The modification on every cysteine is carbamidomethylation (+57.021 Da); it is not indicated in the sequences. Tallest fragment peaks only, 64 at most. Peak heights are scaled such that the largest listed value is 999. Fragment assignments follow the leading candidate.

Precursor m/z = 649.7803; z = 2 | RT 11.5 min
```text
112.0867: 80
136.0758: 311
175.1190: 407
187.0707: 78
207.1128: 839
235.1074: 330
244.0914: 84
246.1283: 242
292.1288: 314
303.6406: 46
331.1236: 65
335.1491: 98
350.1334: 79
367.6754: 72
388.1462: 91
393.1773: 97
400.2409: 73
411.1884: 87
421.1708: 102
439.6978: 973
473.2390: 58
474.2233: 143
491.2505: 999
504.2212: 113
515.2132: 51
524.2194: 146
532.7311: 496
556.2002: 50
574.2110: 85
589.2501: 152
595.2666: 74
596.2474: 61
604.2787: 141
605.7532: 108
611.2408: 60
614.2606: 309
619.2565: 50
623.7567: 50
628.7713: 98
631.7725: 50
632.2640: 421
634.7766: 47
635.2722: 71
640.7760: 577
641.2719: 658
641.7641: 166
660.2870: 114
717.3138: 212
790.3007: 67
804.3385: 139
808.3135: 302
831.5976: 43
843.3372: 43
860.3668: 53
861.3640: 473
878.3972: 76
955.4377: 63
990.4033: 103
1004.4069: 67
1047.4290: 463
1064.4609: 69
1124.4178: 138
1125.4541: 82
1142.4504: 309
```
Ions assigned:
m/z 112.0867: imm. R-NH3
m/z 136.0758: imm. Y
m/z 175.1190: y1
m/z 187.0707: internal-GE
m/z 207.1128: a2
m/z 235.1074: b2
m/z 244.0914: internal-GEG
m/z 292.1288: b3
m/z 331.1236: internal-GEGS
m/z 350.1334: internal-YGE
m/z 367.6754: y6^2+
m/z 393.1773: a4
m/z 411.1884: y7^2+
m/z 421.1708: b4
m/z 439.6978: y8^2+
m/z 473.2390: y3-H2O
m/z 474.2233: y3-NH3
m/z 491.2505: y3
m/z 504.2212: y9^2+
m/z 524.2194: y10-NH3^2+
m/z 532.7311: y10^2+
m/z 589.2501: y4-NH3
m/z 605.7532: y11-NH3^2+
m/z 614.2606: y11^2+
m/z 640.7760: parent-H2O^2+
m/z 641.2719: parent-NH3^2+
m/z 660.2870: y5-NH3
m/z 717.3138: y6-NH3
m/z 790.3007: b9-H2O
m/z 804.3385: y7-NH3
m/z 808.3135: b9
m/z 861.3640: y8-NH3
m/z 878.3972: y8
m/z 990.4033: y9-NH3
m/z 1047.4290: y10-NH3
m/z 1064.4609: y10
Possible peptides:
- AYGEGSGADCRR, probability 0.99
Modified residues: only the fixed ones; Chemical formula: C50H79N19O20S; Monoisotopic mass: 1297.5469 Da; Error: -0.7 ppm; Intensity explained: 77%; Neutral mass: 1297.546 Da; Residues whose order the peaks leave open: G7-D9, C10-R11

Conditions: Sample details: run type: standard. MS/MS fragmentation: HCD. Material: synthetic peptides.